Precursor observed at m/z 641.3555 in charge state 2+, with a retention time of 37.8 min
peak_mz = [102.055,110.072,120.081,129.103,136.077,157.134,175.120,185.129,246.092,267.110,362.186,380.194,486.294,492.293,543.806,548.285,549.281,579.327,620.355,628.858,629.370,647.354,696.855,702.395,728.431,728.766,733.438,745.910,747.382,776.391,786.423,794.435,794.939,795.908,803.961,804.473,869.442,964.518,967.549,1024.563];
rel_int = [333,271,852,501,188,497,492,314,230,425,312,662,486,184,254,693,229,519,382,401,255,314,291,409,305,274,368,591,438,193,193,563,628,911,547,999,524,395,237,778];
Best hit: SGIGYALQVAFR
Probability: 99%
Modified residues: none
Molecular formula: C59H92N16O16
Theoretical neutral mass: 1280.6877 Da
Precursor error: +6.8 ppm
Intensity explained: 26%
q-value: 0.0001
Interpreted peaks:
| m/z | ion |
|---|---|
| 120.081 | Imm-F |
| 136.077 | Imm-Y |
| 175.120 | y1 |
| 492.293 | y4 |
| 620.355 | y5 |
| 733.438 | y6 |
| 804.473 | y7 |
| 967.549 | y8 |
| 1024.563 | y9 |
Probably mixed in: HEIPAVEELEKGPWPSFVADAKQEALRR [z=5] - b2 267.110, b3 380.194, b5 548.285, b6 647.354, b7 776.391

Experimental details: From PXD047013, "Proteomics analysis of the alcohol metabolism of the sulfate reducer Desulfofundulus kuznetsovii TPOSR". Sample species: Desulfofundulus sp. TPOSR. Sample conditions: strain: TPOSR (DSM 110707); genome: GCF_011393055.1; material: cells; treatment: lactate (20 mM) as electron donor; time: mid-exponential phase. Protease used: trypsin. Run on Orbitrap Exploris 480, fragmented with HCD.